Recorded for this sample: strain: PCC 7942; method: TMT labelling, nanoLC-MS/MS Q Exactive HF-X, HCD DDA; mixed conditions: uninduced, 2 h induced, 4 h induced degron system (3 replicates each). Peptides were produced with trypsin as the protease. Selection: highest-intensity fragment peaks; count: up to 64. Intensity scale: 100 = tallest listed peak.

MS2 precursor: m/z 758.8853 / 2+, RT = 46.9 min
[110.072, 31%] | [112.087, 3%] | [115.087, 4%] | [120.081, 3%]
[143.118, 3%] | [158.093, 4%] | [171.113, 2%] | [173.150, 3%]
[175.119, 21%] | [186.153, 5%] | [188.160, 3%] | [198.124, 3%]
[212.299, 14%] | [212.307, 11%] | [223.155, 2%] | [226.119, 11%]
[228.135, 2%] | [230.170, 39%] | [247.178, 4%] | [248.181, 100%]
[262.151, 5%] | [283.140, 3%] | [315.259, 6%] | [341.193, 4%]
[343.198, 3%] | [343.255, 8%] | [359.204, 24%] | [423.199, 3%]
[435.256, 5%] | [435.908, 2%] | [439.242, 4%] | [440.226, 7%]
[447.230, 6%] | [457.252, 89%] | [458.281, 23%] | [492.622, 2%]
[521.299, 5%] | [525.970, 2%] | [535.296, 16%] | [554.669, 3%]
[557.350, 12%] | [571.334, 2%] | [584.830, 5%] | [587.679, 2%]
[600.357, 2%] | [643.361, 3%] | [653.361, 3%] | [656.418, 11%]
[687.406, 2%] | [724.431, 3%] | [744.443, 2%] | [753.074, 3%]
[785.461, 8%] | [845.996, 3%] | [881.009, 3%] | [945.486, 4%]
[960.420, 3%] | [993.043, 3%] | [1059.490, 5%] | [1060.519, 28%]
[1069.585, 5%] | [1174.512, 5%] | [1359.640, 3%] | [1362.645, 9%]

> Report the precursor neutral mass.
The expression (m/z − 1.00728) × 2 evaluates to 1515.756 Da.

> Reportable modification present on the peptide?
Reportable modification: yes; a TMT 6/10/11-plex tag on the N-terminus and carbamidomethylation on C6.

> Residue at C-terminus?
R, arginine.

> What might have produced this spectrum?
(+229.16)-LDVVEC(+57.02)DPQGR
Estimated confidence: 0.99

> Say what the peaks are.
| m/z | ion |
|---|---|
| 457.252 | y4 |
| 230.170 | cleaved tag |
| 1060.519 | b7 |
| 458.281 | b2 |
| 175.119 | y1 |
| 557.350 | b3 |
| 656.418 | b4 |
| 785.461 | b5 |
| 343.255 | b1 |
| 440.226 | y4-17 |
| 315.259 | a1 |
| 1059.490 | y9 |
| 1174.512 | y10 |
| 158.093 | y1-17 |
| 439.242 | y4-18 |
| 945.486 | b6 |
| 112.087 | immonium R-17 |
| 960.420 | y8 |
| 283.140 | internal PQG |

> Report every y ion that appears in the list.
y1, y4, y8, y9 and y10.